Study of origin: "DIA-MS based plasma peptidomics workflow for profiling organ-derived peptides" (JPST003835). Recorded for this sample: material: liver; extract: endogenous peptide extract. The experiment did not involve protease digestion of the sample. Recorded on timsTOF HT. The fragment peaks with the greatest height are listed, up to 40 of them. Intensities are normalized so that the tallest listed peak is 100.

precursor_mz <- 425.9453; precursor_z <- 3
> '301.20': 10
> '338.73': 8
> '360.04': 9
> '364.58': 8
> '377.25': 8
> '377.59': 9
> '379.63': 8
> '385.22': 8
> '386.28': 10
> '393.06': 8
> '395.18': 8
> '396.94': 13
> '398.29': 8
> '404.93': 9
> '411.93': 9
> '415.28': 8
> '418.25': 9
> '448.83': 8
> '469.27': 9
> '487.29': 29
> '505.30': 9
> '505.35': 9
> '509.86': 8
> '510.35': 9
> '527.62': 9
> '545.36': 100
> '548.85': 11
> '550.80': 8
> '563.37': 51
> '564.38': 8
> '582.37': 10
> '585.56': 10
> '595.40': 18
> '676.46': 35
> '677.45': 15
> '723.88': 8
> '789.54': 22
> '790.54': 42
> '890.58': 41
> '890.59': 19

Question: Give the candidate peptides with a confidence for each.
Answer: SVAKTILKRLF
How sure: 99%

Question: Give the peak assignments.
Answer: y4 at 563.37, y5 +L at 676.46, y5 2+ at 338.73, y6 +I at 789.54, y7 +T at 890.58, y9 2+ +AK at 545.36, b5 at 487.29, y3-NH3 at 418.25, b5-H2O at 469.27, b6-H2O at 582.37, int(LKR) at 398.29

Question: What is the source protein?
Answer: MOB kinase activator 1A (Mob1a, Q921Y0), residues 146 to 156 (shared; other genes: 1).

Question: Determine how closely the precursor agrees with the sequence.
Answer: Calculated m/z: 425.9431; error: +5.2 ppm.

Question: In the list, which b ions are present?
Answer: b5.